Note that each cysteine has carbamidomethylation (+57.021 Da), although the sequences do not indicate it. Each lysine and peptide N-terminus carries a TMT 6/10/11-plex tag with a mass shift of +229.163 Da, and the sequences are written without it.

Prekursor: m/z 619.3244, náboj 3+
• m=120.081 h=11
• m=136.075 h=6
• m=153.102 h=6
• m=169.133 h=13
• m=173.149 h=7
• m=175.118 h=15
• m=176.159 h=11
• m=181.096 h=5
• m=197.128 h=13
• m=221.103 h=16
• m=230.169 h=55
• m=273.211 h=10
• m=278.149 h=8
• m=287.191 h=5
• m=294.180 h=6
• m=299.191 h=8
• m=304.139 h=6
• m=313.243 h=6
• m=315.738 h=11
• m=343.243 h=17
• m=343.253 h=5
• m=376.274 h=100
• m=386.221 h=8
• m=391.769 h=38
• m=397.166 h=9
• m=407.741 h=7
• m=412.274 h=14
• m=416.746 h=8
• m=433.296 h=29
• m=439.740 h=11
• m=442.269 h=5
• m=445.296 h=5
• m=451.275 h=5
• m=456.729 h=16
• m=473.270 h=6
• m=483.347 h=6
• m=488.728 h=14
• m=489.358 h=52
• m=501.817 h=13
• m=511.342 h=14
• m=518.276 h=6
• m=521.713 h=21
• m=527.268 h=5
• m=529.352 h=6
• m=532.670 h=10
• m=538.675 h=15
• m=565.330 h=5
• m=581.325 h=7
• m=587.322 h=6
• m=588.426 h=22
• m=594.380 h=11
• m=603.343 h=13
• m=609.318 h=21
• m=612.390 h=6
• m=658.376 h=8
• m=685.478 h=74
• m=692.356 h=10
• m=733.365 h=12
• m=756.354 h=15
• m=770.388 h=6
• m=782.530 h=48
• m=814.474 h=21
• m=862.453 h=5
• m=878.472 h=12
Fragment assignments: internal PV-CO (169.133) | internal PV (197.128) | cleaved tag (230.169) | internal PPV (294.180) | y4^2+ (343.243) | y1 (376.274) | y5^2+ (391.769) | b1 (397.166) | b2-H3PO4 (412.274) | y6-H2O^2+ (473.270) | b6-H3PO4^2+ (488.728) | y2 (489.358) | y7-H3PO4^2+ (501.817) | b3-H3PO4 (511.342) | a3 (581.325) | y3 (588.426) | b3 (609.318) | b4-H3PO4 (658.376) | y4 (685.478) | b4-CH4SO (692.356) | b4 (756.354) | y5 (782.530)
Assignment: S[+79.9663]LVM[+15.9949]HT[+79.9663]PPVLK (almost certain)
Formula: C72[13C]8H138N16[15N]2O25P2S; Calculated monoisotopic mass: 1854.9486 Da; Bond coverage: 8 of 10; Source protein: Proliferation marker protein Ki-67 (MKI67, P46013); Residues: 538-548; Protein's organism: Homo sapiens; Neutral mass: 1854.951 Da; Residues the ladder does not order: L2-V3, H5-T6

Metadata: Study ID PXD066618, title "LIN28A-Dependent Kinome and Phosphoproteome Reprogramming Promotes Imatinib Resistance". Sample species: Homo sapiens. The digest was prepared with trypsin. Instrument = Q Exactive Plus; fragmentation = HCD.